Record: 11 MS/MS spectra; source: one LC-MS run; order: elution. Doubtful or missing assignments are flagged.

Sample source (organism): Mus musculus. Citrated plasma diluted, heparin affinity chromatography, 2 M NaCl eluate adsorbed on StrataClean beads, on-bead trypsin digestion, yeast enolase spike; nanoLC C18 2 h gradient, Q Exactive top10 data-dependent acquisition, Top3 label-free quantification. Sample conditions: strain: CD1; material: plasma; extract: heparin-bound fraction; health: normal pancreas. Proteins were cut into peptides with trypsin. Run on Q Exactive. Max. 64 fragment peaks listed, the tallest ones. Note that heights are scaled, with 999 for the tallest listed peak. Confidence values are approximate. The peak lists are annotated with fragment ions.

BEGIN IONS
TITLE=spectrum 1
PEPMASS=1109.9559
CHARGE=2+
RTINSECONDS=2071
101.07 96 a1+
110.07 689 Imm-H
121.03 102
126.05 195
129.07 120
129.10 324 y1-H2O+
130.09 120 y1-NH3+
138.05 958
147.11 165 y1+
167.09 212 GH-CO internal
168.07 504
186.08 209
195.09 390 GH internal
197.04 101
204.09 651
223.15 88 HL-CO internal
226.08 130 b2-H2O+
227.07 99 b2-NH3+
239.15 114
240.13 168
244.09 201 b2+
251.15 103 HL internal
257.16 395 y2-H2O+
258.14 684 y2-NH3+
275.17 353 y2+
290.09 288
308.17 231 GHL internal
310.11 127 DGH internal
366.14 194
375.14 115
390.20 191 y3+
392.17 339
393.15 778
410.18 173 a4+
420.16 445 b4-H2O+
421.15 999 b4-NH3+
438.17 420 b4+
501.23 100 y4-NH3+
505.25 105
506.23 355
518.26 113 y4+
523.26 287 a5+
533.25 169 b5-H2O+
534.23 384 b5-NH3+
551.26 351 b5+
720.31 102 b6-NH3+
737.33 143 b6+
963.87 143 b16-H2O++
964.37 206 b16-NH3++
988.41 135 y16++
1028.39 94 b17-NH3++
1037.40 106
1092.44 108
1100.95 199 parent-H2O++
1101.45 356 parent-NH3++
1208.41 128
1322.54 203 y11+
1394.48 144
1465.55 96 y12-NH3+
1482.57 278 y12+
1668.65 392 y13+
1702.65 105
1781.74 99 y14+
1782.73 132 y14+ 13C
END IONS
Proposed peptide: QDGHLWC(+57.02)STTSNYEQDQK plus a sodium ion in place of a proton (+21.982 Da), site not determined [fairly confident, 90%]

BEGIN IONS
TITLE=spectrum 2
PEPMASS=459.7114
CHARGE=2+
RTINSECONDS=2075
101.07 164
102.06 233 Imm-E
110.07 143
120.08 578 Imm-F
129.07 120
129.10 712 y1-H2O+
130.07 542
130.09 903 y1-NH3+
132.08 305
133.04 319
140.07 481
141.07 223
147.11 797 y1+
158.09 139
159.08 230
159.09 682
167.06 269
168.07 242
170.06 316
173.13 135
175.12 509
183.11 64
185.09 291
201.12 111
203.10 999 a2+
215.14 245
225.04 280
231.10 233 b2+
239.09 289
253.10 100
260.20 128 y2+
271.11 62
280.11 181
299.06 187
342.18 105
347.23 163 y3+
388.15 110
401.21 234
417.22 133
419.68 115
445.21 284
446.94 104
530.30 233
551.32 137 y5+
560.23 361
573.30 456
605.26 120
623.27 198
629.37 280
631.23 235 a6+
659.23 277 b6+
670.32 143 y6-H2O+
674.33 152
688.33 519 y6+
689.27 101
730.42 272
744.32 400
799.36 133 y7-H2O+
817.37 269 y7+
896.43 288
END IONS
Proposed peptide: TEDGFSLK with a sodium ion in place of a proton (+21.982 Da) (unlocalised) [fairly confident, 90%]

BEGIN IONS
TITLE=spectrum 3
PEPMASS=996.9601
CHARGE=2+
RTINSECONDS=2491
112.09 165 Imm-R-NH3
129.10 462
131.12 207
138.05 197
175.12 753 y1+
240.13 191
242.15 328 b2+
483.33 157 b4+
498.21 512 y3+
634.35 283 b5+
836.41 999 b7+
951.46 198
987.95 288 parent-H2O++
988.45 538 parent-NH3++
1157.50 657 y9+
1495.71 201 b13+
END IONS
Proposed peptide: IQKLESDISAQMEYC(+57.02)R, carrying a sodium ion in place of a proton (+21.982 Da) at an undetermined site [tentative, 40%]; or anything else [tentative, 60%]

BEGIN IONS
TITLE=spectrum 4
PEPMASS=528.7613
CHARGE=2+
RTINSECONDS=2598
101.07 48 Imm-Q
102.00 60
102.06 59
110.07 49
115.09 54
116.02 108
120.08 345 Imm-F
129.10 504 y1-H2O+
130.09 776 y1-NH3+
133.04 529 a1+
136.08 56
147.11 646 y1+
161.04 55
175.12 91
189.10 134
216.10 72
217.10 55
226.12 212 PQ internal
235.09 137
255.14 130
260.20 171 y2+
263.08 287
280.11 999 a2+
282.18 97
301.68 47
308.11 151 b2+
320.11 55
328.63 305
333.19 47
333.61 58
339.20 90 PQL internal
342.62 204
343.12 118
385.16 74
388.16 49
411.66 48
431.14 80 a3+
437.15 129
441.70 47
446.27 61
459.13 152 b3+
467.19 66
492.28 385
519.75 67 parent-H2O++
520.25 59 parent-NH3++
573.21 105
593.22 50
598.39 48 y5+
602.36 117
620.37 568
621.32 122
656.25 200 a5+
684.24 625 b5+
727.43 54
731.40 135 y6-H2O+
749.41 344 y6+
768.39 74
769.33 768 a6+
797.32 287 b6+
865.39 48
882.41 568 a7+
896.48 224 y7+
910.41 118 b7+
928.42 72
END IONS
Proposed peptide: C(+57.02)FEPQLLK and a sodium ion in place of a proton (+21.982 Da), position not fixed by the fragments [fairly confident, 90%]

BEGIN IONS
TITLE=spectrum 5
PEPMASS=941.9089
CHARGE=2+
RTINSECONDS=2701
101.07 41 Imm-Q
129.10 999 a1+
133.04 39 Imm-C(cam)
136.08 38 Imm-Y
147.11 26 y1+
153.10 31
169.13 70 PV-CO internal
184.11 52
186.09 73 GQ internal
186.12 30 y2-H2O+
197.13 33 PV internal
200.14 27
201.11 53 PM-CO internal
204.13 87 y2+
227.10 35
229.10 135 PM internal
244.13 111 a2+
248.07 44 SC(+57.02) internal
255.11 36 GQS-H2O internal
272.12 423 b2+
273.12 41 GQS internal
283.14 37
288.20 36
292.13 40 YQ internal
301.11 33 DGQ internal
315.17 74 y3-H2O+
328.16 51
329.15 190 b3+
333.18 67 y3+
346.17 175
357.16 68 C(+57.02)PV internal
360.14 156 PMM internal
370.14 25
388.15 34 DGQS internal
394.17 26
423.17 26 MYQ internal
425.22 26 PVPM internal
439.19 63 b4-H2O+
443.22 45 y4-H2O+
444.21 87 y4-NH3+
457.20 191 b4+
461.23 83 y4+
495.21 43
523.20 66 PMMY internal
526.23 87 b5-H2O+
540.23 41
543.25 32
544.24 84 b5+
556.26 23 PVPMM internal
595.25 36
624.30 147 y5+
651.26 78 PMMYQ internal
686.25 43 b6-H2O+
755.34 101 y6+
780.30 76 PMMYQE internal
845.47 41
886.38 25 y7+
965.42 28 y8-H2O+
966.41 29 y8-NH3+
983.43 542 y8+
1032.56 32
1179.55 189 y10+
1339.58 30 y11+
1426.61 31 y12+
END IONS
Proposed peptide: (+57.02)-VDGQSC(+57.02)PVPMMYQEGK [leaning, 70%]; or anything else [doubtful, 30%]

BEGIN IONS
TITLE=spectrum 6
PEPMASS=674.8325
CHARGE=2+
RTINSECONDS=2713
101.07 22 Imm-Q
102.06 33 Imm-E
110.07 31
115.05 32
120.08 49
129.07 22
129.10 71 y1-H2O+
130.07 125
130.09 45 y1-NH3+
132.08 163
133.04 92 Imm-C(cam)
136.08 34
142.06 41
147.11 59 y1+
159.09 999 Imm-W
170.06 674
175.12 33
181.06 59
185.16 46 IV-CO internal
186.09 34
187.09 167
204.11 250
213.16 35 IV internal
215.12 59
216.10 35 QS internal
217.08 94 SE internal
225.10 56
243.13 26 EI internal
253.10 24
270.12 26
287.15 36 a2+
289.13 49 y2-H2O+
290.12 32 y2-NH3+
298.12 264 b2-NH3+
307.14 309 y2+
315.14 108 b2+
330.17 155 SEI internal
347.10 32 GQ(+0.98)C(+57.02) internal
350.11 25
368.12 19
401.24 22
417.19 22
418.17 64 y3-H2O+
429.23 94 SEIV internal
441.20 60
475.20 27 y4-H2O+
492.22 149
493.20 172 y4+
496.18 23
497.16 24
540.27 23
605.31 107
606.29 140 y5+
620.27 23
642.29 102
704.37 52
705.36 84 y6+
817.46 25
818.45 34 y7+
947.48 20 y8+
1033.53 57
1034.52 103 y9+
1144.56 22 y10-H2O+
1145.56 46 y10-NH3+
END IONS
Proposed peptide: WQSEIVIGQ(+0.98)C(+57.02)K [leaning, 65%]; or anything else [doubtful, 35%]

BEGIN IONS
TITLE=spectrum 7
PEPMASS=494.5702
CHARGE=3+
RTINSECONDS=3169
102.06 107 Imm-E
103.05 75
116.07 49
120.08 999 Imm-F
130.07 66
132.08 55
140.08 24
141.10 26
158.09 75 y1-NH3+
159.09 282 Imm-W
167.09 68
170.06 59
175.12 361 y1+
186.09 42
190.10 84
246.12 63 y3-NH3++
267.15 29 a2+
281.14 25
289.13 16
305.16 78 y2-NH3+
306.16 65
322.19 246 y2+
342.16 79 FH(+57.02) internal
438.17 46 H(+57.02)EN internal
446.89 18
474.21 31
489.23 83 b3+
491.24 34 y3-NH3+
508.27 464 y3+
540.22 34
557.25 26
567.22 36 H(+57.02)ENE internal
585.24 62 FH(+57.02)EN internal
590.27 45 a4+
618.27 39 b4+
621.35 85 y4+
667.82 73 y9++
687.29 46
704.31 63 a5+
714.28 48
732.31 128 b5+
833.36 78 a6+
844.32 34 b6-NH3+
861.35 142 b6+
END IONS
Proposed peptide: FFH(+57.02)ENELWFR [tentative, 55%]; or (+57.02)-FFHENELWFR [doubtful, 15%]; or anything else [doubtful, 30%]

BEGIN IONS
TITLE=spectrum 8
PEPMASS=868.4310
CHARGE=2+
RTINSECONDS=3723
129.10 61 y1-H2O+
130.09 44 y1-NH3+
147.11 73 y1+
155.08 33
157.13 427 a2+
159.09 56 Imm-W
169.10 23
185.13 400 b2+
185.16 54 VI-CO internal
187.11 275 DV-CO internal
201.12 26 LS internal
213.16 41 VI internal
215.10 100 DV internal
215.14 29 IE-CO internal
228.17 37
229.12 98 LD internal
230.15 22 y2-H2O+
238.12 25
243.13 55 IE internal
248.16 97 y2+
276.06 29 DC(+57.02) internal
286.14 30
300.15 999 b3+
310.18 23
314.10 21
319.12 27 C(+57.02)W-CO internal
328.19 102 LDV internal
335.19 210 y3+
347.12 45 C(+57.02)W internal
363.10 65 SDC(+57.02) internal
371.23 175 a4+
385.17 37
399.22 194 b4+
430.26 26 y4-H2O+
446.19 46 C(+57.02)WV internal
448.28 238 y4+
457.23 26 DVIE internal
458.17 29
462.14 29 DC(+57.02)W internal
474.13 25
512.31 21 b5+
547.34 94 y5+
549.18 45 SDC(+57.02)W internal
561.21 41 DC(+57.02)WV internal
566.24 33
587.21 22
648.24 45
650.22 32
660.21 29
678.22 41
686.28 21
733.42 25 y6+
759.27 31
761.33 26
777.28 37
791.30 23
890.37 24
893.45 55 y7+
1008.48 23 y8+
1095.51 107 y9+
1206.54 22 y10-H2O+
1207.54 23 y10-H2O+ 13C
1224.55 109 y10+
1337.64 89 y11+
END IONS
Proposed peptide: ALDVIESDC(+57.02)WVLSTK [confident, 99%]

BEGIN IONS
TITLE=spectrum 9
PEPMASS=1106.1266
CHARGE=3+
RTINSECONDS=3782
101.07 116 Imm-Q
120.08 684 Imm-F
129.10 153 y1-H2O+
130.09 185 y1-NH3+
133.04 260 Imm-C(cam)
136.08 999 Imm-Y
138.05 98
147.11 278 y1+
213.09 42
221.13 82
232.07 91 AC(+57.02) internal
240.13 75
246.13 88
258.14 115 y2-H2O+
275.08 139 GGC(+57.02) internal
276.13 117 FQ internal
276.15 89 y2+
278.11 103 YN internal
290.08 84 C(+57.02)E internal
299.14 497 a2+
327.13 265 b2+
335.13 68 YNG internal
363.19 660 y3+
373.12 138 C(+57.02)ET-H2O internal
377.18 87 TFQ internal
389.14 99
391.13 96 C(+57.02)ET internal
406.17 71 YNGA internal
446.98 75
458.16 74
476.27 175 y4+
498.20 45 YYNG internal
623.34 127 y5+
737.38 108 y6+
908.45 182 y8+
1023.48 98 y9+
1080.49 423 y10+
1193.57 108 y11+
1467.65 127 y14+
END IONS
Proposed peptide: YYYNGASMAC(+57.02)ETFQYGGC(+57.02)LGN(+0.98)GNNFISEK [fairly confident, 90%]

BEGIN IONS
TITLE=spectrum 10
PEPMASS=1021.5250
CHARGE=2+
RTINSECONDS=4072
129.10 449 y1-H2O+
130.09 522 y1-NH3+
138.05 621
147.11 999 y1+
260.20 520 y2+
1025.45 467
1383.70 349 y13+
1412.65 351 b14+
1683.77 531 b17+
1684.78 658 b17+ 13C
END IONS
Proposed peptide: SSNSGLLGPTLYAEVGDVIK and a sodium ion in place of a proton (+21.982 Da), position not fixed by the fragments [doubtful, 25%]; or anything else [leaning, 75%]

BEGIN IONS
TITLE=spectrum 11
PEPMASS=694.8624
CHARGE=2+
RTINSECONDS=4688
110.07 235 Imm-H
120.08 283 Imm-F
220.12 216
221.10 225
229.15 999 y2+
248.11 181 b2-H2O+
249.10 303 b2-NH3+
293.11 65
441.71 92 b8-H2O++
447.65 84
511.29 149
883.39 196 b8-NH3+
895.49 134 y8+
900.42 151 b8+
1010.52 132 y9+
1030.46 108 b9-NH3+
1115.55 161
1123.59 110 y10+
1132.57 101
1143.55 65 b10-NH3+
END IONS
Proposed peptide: QHLDGVLDFLPL plus a sodium ion in place of a proton (+21.982 Da), site not determined [tentative, 40%]; or anything else [tentative, 60%]